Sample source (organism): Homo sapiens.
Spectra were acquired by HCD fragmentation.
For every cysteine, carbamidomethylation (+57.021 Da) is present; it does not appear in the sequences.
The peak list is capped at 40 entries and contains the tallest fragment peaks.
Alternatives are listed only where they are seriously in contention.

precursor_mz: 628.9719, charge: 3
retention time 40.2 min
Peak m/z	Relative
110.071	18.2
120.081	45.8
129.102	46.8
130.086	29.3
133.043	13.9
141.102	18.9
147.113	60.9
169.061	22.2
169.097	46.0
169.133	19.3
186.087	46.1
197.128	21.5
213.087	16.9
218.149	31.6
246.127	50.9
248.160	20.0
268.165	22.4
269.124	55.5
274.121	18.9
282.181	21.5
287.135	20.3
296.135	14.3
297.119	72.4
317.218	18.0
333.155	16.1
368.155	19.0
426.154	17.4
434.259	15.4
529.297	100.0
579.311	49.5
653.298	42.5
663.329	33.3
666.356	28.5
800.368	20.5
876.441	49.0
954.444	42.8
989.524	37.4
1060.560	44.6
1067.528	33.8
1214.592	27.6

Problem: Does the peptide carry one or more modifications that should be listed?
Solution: No reportable modification.

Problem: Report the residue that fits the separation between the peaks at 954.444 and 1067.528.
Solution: The peaks are 113.084 apart, matching leucine or isoleucine (L/I) with residue mass 113.084.

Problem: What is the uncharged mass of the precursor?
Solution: 1883.894 Da, calculated as (m/z − 1.00728) × 3.

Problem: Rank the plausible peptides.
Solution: QGGAATGQFLCQHPDVAK (very strong)

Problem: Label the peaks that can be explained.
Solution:
y1	147.113
y2	218.149
y3	317.218
y5	529.297
y6	666.356
y8	954.444
y9	1067.528
y10	1214.592
b2	186.087
y1-H2O	129.102
y1-NH3	130.086
b2-NH3	169.061
b4-H2O	296.135
b4-NH3	297.119
b5-NH3	368.155
b8-H2O	653.298
b9-H2O	800.368
internal PD	213.087
internal LC-CO	246.127
internal TGQ-H2O	269.124
internal LC	274.121
internal TGQ	287.135
internal GQF	333.155
internal CQH	426.154
imm(H)	110.071
imm(F)	120.081
imm(C(cam))	133.043

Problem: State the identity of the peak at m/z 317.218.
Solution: The peak at m/z 317.218 is the ion y3, which here means the last 3 residues (VAK), charge 1+.

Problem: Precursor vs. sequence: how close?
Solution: m/z (calc) = 628.9722; error = -0.5 ppm.